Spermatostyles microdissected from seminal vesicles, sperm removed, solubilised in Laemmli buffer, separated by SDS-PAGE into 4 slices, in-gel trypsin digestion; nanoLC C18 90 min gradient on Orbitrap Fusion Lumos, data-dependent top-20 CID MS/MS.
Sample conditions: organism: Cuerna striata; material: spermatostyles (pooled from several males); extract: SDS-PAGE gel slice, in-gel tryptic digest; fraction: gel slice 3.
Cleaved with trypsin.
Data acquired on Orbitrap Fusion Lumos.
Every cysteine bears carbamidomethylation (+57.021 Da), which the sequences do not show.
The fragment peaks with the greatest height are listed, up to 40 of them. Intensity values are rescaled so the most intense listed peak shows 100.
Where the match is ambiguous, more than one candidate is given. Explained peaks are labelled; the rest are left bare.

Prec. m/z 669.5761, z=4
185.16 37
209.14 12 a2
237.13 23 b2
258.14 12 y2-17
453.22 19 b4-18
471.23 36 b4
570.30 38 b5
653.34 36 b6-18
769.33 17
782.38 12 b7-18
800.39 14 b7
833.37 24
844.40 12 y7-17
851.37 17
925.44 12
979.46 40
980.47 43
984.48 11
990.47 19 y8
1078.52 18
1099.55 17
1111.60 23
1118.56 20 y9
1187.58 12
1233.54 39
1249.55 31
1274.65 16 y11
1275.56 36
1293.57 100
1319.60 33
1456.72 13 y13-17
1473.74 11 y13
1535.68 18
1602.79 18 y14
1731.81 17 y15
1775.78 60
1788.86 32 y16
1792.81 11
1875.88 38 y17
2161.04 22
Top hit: HVSFVTESGEEQAGVKEETENIQK
How sure: 0.90
Mass error: +1.1 ppm
Backbone bonds with an ion: 11 of 23
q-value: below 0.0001
From protein: Uncharacterized protein (g.37678, A0A1B6F2Y0)
Position in protein: 133-156
Measured neutral mass: 2674.275 Da